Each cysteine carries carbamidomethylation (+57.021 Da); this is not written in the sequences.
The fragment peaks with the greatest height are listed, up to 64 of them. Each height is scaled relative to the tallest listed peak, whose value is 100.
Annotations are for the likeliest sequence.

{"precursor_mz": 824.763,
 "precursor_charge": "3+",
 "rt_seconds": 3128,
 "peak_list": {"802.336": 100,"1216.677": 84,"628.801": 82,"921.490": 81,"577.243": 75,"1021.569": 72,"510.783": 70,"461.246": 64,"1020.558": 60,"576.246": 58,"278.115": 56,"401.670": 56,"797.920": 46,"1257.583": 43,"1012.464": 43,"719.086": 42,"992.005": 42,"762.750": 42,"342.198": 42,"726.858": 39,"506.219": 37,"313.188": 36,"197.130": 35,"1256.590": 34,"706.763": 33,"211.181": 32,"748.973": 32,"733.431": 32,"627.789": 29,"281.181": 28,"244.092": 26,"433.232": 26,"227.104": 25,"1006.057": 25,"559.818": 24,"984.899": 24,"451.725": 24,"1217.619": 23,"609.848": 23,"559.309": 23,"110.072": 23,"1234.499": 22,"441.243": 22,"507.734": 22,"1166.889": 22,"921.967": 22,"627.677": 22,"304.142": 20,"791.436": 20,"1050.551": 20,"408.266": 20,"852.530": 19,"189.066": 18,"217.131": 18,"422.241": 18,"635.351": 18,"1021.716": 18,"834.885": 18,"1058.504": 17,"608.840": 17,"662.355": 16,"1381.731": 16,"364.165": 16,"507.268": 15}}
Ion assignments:
mz,ion
364.165,y(3)
576.246,y(5)
802.336,y(7)
401.670,y(7)++
1012.464,y(9)
1256.590,y(11)
628.801,y(11)++
726.858,y(13)++
313.188,b(3)
507.268,b(5)
733.431,b(7)
921.490,b(9)
461.246,b(9)++
1020.558,b(10)
510.783,b(10)++
559.309,b(11)++
1216.677,b(12)
608.840,b(12)++
189.066,int. MG
110.072,immonium H
1021.569,b(10) isotope
1257.583,y(11) isotope
Best match: (+43.01)-AVVHGILMGVPVPFPIPEPDGCK
Conf.: less likely

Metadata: Species of origin: Homo sapiens. Experimental condition: strain: HepaRG; material: differentiated HepaRG cells. Protein cleavage by trypsin. Data acquired on 6550 iFunnel Q-TOF LC/MS.